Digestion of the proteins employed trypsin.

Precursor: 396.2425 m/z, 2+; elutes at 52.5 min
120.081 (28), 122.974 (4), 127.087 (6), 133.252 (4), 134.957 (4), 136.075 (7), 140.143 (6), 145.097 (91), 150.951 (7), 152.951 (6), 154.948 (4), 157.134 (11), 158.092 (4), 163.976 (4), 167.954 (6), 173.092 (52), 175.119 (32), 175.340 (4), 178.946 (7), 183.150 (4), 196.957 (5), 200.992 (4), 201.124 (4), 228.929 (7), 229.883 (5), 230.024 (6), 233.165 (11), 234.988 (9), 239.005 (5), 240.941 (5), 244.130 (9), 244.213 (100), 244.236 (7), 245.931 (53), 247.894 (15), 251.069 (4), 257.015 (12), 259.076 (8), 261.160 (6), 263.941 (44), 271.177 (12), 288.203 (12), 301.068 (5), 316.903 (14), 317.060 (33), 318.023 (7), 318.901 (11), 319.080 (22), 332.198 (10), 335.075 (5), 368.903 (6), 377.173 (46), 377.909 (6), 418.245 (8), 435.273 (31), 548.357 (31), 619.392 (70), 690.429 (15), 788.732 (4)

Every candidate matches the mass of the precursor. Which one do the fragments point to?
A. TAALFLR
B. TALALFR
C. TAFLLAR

Choice A (TAALFLR). Matched b and y ions stand at 8 for A, 5 for B and 4 for C.

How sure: secure, 99%
Annotated peaks: [(145.10, "a2+"), (619.39, "y5+"), (173.09, "b2+"), (175.12, "y1+"), (435.27, "y3+"), (548.36, "y4+"), (120.08, "immonium F"), (690.43, "y6+"), (288.20, "y2+"), (271.18, "y2-NH3+"), (233.17, "int(LF-CO)"), (332.20, "int(ALF)"), (244.13, "b3+"), (418.25, "y3-NH3+"), (261.16, "int(LF)"), (158.09, "y1-NH3+")]